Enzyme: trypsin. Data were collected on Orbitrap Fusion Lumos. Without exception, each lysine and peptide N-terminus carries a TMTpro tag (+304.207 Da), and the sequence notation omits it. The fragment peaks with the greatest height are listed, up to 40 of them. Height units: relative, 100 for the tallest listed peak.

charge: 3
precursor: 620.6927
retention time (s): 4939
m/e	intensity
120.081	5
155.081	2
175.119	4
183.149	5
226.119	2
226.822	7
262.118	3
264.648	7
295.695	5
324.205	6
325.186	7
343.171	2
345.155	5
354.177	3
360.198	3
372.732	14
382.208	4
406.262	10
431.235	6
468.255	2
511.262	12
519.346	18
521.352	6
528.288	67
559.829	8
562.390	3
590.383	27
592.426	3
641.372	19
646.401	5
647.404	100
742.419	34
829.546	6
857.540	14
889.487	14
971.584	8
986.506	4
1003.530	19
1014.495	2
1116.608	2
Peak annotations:
- F immonium, 120.081
- int(GP), 155.081
- y1, 175.119
- int(AGP), 226.119
- int(NF), 262.118
- y5(2+), 264.648
- int(PLN), 325.186
- y3-NH3, 343.171
- int(PAGQ), 354.177
- y3, 360.198
- int(GPLN), 382.208
- b1, 406.262
- y4, 431.235
- y5-NH3, 511.262
- b2, 519.346
- y5, 528.288
- a3, 562.390
- b3, 590.383
- y6, 641.372
- b4, 647.404
- y7, 742.419
- a6, 829.546
- b6, 857.540
- y8, 889.487
- b7, 971.584
- y9-NH3, 986.506
- y9, 1003.530
- y10, 1116.608
Suggested sequence: TLAGPLNFTLPAGQR
Est. probability: 99%
Modifications: only the fixed ones | Theoretical neutral mass: 1859.0590 Da | Matched intensity: 86% | Backbone bonds with an ion: 13 of 14 | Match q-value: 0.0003 | Order not fixed by the main ion series: G13-Q14